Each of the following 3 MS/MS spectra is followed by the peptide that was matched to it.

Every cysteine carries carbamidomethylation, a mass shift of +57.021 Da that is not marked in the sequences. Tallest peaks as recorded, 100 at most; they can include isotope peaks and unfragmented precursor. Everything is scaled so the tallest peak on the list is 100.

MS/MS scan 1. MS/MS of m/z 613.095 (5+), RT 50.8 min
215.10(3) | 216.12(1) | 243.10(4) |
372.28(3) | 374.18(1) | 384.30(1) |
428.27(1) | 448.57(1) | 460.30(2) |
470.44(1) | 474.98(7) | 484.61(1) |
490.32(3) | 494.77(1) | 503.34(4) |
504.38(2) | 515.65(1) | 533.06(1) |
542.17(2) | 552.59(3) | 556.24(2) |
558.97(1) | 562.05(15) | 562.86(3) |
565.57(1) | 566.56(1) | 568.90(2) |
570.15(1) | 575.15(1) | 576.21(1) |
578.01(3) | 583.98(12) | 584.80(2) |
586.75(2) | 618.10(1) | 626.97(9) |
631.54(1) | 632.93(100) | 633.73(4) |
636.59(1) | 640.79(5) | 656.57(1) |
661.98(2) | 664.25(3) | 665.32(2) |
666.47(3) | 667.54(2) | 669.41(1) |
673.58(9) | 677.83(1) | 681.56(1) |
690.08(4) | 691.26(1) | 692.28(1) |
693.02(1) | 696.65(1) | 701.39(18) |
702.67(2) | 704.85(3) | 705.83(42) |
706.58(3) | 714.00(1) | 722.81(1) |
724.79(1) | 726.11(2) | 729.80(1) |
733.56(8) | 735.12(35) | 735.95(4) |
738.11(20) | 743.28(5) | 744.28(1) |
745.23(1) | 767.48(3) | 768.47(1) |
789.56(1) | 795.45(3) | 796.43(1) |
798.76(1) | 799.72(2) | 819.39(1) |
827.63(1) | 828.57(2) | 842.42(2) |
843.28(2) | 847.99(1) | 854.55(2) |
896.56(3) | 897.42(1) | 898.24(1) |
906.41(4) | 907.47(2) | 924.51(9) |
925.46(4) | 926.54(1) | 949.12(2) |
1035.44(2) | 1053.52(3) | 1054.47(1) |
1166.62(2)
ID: LEEMGFKDTDPDSKPFSLQETYEAKR 99%
Ion assignments:
y5+: 666.47
y6+: 767.48
y7+: 896.56
y12++: 735.12
y14+++: 562.05
y18+++: 704.85
y19+++: 743.28
b2+: 243.10
b3+: 372.28
b10++: 583.98
b12++: 690.08
b13++: 733.56
y16-H2O+++: 626.97
a2+: 215.10
y6+ 13C: 768.47
y7+ 13C: 897.42

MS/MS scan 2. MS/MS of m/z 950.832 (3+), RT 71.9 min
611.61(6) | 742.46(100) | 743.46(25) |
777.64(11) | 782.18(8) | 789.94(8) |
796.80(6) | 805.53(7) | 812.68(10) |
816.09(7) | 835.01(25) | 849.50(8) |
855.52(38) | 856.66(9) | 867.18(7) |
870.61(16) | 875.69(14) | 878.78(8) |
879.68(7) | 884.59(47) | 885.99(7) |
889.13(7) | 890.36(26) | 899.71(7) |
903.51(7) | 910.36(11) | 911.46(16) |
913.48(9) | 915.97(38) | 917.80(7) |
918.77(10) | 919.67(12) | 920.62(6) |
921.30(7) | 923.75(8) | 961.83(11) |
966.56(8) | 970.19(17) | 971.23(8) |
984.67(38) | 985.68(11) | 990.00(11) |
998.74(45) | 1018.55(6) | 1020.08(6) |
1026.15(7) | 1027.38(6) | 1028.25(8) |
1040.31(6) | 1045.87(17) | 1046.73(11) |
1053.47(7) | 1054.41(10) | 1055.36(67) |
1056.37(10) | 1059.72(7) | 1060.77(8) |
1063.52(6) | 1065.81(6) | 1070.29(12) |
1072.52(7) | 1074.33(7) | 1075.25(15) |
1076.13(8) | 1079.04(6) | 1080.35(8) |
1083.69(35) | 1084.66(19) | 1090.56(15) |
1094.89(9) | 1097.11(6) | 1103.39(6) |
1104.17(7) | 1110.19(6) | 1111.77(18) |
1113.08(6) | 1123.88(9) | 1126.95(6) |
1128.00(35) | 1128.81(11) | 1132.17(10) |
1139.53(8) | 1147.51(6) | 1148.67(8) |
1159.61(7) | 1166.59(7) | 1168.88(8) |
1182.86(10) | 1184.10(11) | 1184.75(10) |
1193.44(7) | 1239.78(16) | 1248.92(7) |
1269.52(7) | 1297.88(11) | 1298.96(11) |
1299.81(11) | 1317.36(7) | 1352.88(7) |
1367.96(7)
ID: NARAAVAGEDGRMIAGQVLDINLAAEPK 98%
Ion assignments:
y7+: 742.46
y8+: 855.52
y10+: 1083.69
y11+: 1182.86
y23++: 1184.10
b17++: 835.01
b18++: 884.59
b20++: 998.74
b21++: 1055.36
b25++: 1239.78
b18-H2O++: 875.69
y7+ 13C: 743.46
y8+ 13C: 856.66
y10+ 13C: 1084.66

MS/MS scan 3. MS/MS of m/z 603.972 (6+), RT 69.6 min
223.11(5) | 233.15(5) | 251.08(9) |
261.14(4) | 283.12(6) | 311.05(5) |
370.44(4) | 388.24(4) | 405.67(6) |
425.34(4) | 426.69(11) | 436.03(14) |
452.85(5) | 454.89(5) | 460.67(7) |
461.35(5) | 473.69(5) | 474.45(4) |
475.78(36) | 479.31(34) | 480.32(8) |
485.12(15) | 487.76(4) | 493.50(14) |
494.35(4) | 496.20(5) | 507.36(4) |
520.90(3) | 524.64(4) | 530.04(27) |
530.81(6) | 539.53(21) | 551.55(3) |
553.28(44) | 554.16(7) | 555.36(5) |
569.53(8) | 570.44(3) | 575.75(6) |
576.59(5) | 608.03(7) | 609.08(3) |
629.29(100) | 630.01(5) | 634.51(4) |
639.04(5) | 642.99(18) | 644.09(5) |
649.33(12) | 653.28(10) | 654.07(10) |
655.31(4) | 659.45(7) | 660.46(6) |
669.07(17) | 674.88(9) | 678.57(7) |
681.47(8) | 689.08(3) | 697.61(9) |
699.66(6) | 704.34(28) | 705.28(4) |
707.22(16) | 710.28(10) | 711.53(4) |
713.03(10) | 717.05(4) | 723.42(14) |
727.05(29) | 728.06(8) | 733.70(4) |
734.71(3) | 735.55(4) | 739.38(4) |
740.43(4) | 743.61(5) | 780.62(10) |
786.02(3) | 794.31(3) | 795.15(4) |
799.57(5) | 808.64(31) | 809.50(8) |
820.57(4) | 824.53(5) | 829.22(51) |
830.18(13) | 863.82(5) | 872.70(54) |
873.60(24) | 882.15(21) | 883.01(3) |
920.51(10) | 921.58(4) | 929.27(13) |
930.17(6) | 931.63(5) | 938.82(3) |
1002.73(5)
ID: HIIDNRVHCCFYFISPFGHGLKPLDVAFMK 99%
Ion assignments:
y4+: 496.20
y6+: 710.28
y8+: 920.51
y13++: 707.22
y14++: 780.62
y15++: 829.22
y15+++: 553.28
y16++: 872.70
y17++: 929.27
y18+++: 669.07
y19+++: 723.42
b2+: 251.08
b4+: 479.31
b8++: 493.50
b10++: 653.28
b11++: 727.05
b12++: 808.64
b13++: 882.15
a2+: 223.11
b4+ 13C: 480.32
y8+ 13C: 921.58

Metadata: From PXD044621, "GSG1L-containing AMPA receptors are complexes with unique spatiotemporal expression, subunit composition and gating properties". Sample species: Rattus norvegicus. The study characterises AMPA receptor complexes containing the auxiliary subunit GSG1L in rat brain. GSG1L-containing complexes were affinity purified from solubilized brain membranes of wild-type rats with three anti-GSG1L antibodies, with GSG1L knockout brain as negative control, and co-purified proteins were quantified by LC-MS/MS. Sample conditions: material: brain membranes; extract: affinity purified protein complexes, in-gel tryptic digest. Proteins were digested with trypsin. Acquisition instrument: LTQ Orbitrap Elite. Expect fragment mass errors of up to 0.5 m/z.